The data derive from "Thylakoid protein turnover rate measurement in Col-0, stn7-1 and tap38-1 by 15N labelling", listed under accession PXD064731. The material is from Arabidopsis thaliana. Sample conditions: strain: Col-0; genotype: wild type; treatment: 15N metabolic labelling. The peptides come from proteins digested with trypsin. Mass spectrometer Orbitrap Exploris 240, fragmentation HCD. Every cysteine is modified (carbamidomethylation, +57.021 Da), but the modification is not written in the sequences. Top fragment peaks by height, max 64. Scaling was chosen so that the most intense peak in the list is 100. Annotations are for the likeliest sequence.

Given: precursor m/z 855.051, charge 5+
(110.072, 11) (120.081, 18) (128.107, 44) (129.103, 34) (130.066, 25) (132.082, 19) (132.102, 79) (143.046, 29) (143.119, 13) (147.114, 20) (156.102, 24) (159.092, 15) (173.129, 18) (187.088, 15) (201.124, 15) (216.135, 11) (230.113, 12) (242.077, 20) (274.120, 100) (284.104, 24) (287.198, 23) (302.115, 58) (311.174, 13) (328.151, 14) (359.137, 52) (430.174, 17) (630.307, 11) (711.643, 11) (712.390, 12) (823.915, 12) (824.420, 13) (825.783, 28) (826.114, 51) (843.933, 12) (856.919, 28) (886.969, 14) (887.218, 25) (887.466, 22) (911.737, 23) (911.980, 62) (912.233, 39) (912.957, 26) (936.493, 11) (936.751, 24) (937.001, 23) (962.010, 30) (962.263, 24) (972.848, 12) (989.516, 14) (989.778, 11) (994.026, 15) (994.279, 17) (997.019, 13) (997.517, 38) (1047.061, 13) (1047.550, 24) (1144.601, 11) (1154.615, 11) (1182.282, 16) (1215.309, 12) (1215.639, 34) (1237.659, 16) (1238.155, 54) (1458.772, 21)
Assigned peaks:
147.114 y1
712.390 y6
997.019 y18^2
1237.659 y23^2
302.115 b2
359.137 b3
430.174 b4
129.103 y1-18
284.104 b2-18
274.120 a2
230.113 int. GAT
328.151 int. PET
110.072 imm(H)
159.092 imm(W)
Putative peptide: DWGATVVNADLSKPETIPATLVGIHTVIDCATGRPEEPIK
How sure: uncertain
Neutral mass: 4270.219 Da